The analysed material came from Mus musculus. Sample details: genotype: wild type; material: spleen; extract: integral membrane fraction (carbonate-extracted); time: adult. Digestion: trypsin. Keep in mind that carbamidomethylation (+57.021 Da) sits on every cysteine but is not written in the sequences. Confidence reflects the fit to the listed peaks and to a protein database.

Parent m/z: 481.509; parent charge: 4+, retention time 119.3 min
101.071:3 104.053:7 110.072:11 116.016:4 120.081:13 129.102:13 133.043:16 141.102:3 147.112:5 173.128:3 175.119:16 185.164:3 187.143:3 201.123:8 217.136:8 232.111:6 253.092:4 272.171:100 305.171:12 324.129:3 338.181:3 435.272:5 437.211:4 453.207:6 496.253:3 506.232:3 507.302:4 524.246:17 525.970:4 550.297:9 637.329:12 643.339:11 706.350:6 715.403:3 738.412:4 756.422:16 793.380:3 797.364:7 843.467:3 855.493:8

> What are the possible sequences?
SLHDALCVLAQTVKDPR
How sure: very high

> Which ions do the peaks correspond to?
| m/z | ion |
|---|---|
| 101.071 | Imm-Q |
| 110.072 | Imm-H |
| 133.043 | Imm-C(cam) |
| 173.128 | a2 |
| 175.119 | y1 |
| 201.123 | b2 |
| 253.092 | internal HD |
| 272.171 | y2 |
| 324.129 | internal HDA |
| 338.181 | b3 |
| 437.211 | internal LHDA |
| 453.207 | b4 |
| 496.253 | b9-H2O 2+ |
| 506.232 | b5-H2O |
| 524.246 | b5 |
| 637.329 | b6 |
| 715.403 | y6 |
| 797.364 | b7 |
| 843.467 | y7 |

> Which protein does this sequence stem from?
T-complex protein 1 subunit beta (Cct2, P80314), residues 389 to 405.

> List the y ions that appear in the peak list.
y1, y2, y6 and y7.